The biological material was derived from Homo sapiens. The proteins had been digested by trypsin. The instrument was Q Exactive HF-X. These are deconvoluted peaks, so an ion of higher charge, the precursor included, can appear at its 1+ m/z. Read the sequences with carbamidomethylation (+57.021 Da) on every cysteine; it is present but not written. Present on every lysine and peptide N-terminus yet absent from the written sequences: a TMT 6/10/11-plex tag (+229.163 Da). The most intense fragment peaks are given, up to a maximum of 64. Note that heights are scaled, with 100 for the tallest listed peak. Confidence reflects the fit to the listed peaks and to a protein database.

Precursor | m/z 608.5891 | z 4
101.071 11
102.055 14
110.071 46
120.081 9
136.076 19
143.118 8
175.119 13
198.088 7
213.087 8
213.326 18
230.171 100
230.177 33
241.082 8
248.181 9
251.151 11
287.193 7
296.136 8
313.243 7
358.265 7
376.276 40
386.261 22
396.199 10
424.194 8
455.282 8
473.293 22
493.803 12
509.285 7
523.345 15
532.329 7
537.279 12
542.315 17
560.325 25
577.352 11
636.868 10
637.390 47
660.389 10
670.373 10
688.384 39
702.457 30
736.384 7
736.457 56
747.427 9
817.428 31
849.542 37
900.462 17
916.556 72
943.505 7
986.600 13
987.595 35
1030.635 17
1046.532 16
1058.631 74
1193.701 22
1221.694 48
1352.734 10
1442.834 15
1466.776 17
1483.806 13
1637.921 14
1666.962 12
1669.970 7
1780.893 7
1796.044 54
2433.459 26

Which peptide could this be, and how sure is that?
GVSSQETAGIGASAHLVNFK (99%)

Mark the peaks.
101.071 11 Q immonium
102.055 14 E immonium
110.071 46 H immonium
120.081 9 F immonium
136.076 19 unknown
143.118 8 unknown
175.119 13 unknown
198.088 7 unknown
213.087 8 unknown
213.326 18 unknown
230.171 100 tag ion
230.177 33 unknown
241.082 8 unknown
248.181 9 unknown
251.151 11 unknown
287.193 7 b1+
296.136 8 internal SAH
313.243 7 unknown
358.265 7 a2+
376.276 40 y1+
386.261 22 b2+
396.199 10 unknown
424.194 8 unknown
455.282 8 b3-H2O+
473.293 22 b3+
493.803 12 y6++
509.285 7 unknown
523.345 15 y2+
532.329 7 a4+
537.279 12 unknown
542.315 17 b4-H2O+
560.325 25 b4+
577.352 11 unknown
636.868 10 y10++
637.390 47 y3+
660.389 10 a5+
670.373 10 b5-H2O+
688.384 39 b5+
702.457 30 unknown
736.384 7 unknown
736.457 56 y4+
747.427 9 unknown
817.428 31 b6+
849.542 37 y5+
900.462 17 b7-H2O+
916.556 72 unknown
943.505 7 unknown
986.600 13 y6+
987.595 35 unknown
1030.635 17 unknown
1046.532 16 b9+
1058.631 74 unknown
1193.701 22 unknown
1221.694 48 unknown
1352.734 10 unknown
1442.834 15 y12+
1466.776 17 unknown
1483.806 13 unknown
1637.921 14 unknown
1666.962 12 unknown
1669.970 7 unknown
1780.893 7 unknown
1796.044 54 unknown
2433.459 26 unknown

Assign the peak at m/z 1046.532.
The ion b9+ accounts for m/z 1046.532: the first 9 residues (GVSSQETAG), charge 1+.